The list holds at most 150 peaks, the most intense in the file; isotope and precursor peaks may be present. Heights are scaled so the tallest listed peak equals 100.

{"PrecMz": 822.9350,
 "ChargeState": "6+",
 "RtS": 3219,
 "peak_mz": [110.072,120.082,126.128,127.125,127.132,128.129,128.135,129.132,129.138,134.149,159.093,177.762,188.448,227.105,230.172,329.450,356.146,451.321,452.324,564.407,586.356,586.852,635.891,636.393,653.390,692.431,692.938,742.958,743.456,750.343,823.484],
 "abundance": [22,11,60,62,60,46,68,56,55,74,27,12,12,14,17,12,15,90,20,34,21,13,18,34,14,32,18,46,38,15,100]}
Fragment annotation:
110.072 → H immonium
120.082 → F immonium
126.128 → reporter ion
127.125 → reporter ion
127.132 → reporter ion
128.129 → reporter ion
128.135 → reporter ion
129.132 → reporter ion
129.138 → reporter ion
134.149 → reporter ion
159.093 → W immonium
227.105 → int. PE
356.146 → int. PEE
451.321 → y1
452.324 → y1 M+1
564.407 → y2
586.356 → b5^2
586.852 → b5^2 M+1
635.891 → b6^2
692.431 → b7^2
692.938 → b7^2 M+1
742.958 → b8^2
743.456 → b8^2 M+1
ID: (tmtpro)-FK(tmtpro)ETGVITPEEFVAAGDHLVHHC(cam)PTWQWATGEELK(tmtpro)
Confidence: weak, 60%
Measured neutral mass: 4931.566 Da

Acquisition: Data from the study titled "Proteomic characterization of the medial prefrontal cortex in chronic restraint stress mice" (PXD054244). The sample analysed here came from Mus musculus. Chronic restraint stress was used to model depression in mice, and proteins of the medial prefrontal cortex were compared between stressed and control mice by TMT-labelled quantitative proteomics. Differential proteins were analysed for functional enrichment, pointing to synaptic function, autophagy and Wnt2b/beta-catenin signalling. The enzyme used for digestion was trypsin. Spectrometer: Orbitrap Fusion Lumos.